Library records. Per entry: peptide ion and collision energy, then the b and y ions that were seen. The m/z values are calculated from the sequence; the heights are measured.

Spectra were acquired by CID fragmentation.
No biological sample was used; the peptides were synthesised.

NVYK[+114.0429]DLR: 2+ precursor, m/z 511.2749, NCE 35
mz[175.119]=7 "y1"
mz[214.119]=18 "b2"
mz[288.203]=73 "y2"
mz[367.677]=2 "b5^2"
mz[377.182]=13 "b3"
mz[403.230]=13 "y3"
mz[404.719]=56 "y5^2"
mz[454.253]=22 "y6^2"
mz[619.320]=5 "b4"
mz[645.368]=24 "y4"
mz[734.347]=43 "b5"
mz[808.431]=100 "y5"
mz[847.431]=6 "b6"

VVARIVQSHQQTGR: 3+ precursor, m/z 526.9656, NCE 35
mz[175.119]=3 "y1"
mz[199.144]=3 "b2"
mz[232.140]=3 "y2"
mz[333.188]=8 "y3"
mz[363.686]=13 "y6^2"
mz[407.202]=6 "y7^2"
mz[426.282]=5 "b4"
mz[427.266]=2 "b8^2"
mz[461.247]=29 "y4"
mz[471.231]=5 "y8^2"
mz[495.796]=19 "b9^2"
mz[520.765]=100 "y9^2"
mz[539.366]=3 "b5"
mz[559.825]=31 "b10^2"
mz[577.307]=3 "y10^2"
mz[589.305]=58 "y5"
mz[623.854]=11 "b11^2"
mz[638.435]=11 "b6"
mz[655.358]=3 "y11^2"
mz[674.378]=5 "b12^2"
mz[690.876]=50 "y12^2"
mz[702.889]=5 "b13^2"
mz[726.364]=10 "y6"
mz[740.411]=21 "y13^2"
mz[766.493]=16 "b7"
mz[813.396]=10 "y7"
mz[853.525]=19 "b8"
mz[941.455]=2 "y8"
mz[990.584]=6 "b9"

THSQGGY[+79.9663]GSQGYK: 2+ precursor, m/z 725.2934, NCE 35
mz[239.114]=43 "b2"
mz[310.176]=2 "y2"
mz[326.146]=7 "b3"
mz[367.198]=6 "y3"
mz[406.142]=5 "b7^2"
mz[454.204]=9 "b4"
mz[470.184]=2 "y8^2"
mz[478.169]=13 "b9^2"
mz[495.256]=2 "y4"
mz[511.226]=16 "b5"
mz[542.198]=3 "b10^2"
mz[562.724]=4 "y10^2"
mz[568.247]=4 "b6"
mz[570.709]=3 "b11^2"
mz[582.288]=5 "y5"
mz[606.240]=4 "y11^2"
mz[639.310]=14 "y6"
mz[674.770]=21 "y12^2"
mz[811.277]=6 "b7"
mz[868.299]=3 "b8"
mz[882.339]=5 "y7"
mz[939.361]=18 "y8"
mz[955.331]=4 "b9"
mz[996.382]=46 "y9"
mz[1083.389]=16 "b10"
mz[1140.411]=6 "b11"
mz[1211.473]=100 "y11"
mz[1303.474]=11 "b12"

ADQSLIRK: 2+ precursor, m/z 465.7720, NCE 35
mz[147.113]=2 "y1"
mz[187.071]=6 "b2"
mz[303.214]=15 "y2"
mz[315.130]=4 "b3"
mz[372.740]=100 "y6^2"
mz[402.162]=5 "b4"
mz[416.298]=22 "y3"
mz[430.253]=26 "y7^2"
mz[515.246]=4 "b5"
mz[529.382]=16 "y4"
mz[616.414]=37 "y5"
mz[628.330]=1 "b6"
mz[744.473]=9 "y6"
mz[784.431]=11 "b7"

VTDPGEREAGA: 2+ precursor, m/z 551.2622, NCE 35
mz[201.123]=12 "b2"
mz[218.114]=2 "y3"
mz[316.150]=19 "b3"
mz[316.654]=2 "y6^2"
mz[345.164]=2 "y7^2"
mz[393.691]=67 "y8^2"
mz[413.203]=2 "b4"
mz[442.709]=5 "b8^2"
mz[451.204]=62 "y9^2"
mz[470.225]=2 "b5"
mz[478.228]=30 "b9^2"
mz[501.728]=16 "y10^2"
mz[503.257]=9 "y5"
mz[506.738]=24 "b10^2"
mz[599.267]=5 "b6"
mz[632.300]=3 "y6"
mz[689.321]=6 "y7"
mz[755.368]=4 "b7"
mz[786.374]=100 "y8"
mz[884.411]=5 "b8"
mz[901.401]=51 "y9"
mz[955.448]=8 "b9"
mz[1002.449]=4 "y10"
mz[1012.469]=2 "b10"

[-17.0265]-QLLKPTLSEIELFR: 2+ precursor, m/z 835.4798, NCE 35
mz[435.271]=3 "y3"
mz[466.302]=1 "b4"
mz[563.355]=1 "b5"
mz[564.314]=3 "y4"
mz[602.832]=1 "y10^2"
mz[664.403]=1 "b6"
mz[666.880]=11 "y11^2"
mz[677.398]=4 "y5"
mz[723.422]=2 "y12^2"
mz[777.487]=3 "b7"
mz[806.441]=3 "y6"
mz[893.473]=14 "y7"
mz[1006.557]=5 "y8"
mz[1107.604]=5 "y9"
mz[1204.657]=100 "y10"
mz[1235.688]=1 "b11"

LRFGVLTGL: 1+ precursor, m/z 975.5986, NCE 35
mz[417.261]=3 "b3"
mz[474.282]=1 "b4"
mz[502.324]=1 "y5"
mz[573.351]=3 "b5"
mz[686.435]=5 "b6"
mz[706.413]=2 "y7"
mz[787.482]=4 "b7"
mz[844.504]=8 "b8"
mz[862.515]=100 "y8"

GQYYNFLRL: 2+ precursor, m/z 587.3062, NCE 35
mz[186.087]=10 "b2"
mz[288.203]=25 "y2"
mz[331.703]=2 "y5^2"
mz[349.151]=14 "b3"
mz[401.287]=17 "y3"
mz[413.235]=4 "y6^2"
mz[494.766]=15 "y7^2"
mz[512.214]=29 "b4"
mz[521.759]=100 "b8^2"
mz[548.355]=21 "y4"
mz[558.795]=33 "y8^2"
mz[626.257]=6 "b5"
mz[662.398]=27 "y5"
mz[773.325]=8 "b6"
mz[825.462]=41 "y6"
mz[886.409]=11 "b7"
mz[988.525]=64 "y7"
mz[1042.510]=5 "b8"

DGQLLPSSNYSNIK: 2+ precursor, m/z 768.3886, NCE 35
mz[301.114]=4 "b3"
mz[414.198]=8 "b4"
mz[527.282]=31 "b5"
mz[624.335]=1 "y5"
mz[912.442]=2 "y8"
mz[1009.495]=100 "y9"
mz[1122.579]=10 "y10"
mz[1235.663]=2 "y11"
mz[1389.664]=2 "b13"